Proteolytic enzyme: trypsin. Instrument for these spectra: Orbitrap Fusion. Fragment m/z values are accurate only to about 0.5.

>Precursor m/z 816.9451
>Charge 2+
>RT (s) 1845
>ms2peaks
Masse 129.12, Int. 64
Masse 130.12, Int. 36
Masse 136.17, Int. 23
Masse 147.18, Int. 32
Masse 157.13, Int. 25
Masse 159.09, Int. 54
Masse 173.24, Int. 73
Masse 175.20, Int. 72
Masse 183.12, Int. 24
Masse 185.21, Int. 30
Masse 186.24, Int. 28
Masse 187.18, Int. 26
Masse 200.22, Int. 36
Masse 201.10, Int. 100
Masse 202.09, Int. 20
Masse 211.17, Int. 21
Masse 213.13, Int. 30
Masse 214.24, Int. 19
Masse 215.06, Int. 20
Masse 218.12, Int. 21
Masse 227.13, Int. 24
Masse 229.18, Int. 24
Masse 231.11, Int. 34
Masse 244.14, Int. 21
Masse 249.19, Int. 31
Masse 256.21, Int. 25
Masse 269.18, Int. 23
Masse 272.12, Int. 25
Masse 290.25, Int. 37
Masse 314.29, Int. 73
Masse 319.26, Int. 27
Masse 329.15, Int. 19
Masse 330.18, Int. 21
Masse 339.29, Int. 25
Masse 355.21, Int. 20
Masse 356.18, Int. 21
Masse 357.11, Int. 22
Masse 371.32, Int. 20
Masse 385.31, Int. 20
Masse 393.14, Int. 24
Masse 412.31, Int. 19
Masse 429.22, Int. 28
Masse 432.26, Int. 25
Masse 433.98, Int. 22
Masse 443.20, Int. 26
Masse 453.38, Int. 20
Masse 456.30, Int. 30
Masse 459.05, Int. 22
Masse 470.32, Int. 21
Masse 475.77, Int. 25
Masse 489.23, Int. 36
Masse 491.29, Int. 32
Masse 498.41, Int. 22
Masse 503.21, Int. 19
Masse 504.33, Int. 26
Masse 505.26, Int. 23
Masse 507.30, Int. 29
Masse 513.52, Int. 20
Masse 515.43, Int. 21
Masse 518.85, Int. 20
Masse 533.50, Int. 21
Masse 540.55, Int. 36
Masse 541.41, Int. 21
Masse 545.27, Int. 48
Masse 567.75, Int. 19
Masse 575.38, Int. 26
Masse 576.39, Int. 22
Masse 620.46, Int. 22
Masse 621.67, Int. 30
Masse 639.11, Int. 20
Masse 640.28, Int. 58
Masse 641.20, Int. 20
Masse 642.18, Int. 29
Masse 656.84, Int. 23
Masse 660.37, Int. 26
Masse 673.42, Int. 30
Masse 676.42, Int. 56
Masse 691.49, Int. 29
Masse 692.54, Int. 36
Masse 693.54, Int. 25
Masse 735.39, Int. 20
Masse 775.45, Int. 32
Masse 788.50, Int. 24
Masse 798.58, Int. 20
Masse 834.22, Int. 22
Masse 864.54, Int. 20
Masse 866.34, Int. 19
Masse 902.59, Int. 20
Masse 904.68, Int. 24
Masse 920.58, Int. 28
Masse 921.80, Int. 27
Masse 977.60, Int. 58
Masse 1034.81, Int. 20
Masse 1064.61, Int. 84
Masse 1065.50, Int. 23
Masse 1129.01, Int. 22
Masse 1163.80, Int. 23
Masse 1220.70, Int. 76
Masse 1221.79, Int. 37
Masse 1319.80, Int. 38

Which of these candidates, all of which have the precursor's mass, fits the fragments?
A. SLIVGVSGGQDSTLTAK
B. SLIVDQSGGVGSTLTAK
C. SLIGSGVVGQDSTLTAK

Final answer: A, SLIVGVSGGQDSTLTAK. Matches among the b and y ions: 19 for A, 14 for B and 14 for C.

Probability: 99%
Explained peaks: y1 = 147.18 | y2 = 218.12 | y3 = 319.26 | y5 = 533.50 | y6 = 620.46 | y7 = 735.39 | y9 = 920.58 | y10 = 977.60 | y10 2+ = 489.23 | y11 = 1064.61 | y12 = 1163.80 | y13 = 1220.70 | y14 = 1319.80 | y14 2+ = 660.37 | b2 = 201.10 | b3 = 314.29 | b5 = 470.32 | y1-H2O = 129.12 | y2-H2O = 200.22 | y5-H2O = 515.43 | b2-H2O = 183.12 | a2 = 173.24 | a4 = 385.31 | y4 or y8 2+ = 432.26 | y11 iso1 = 1065.50 | y13 iso1 = 1221.79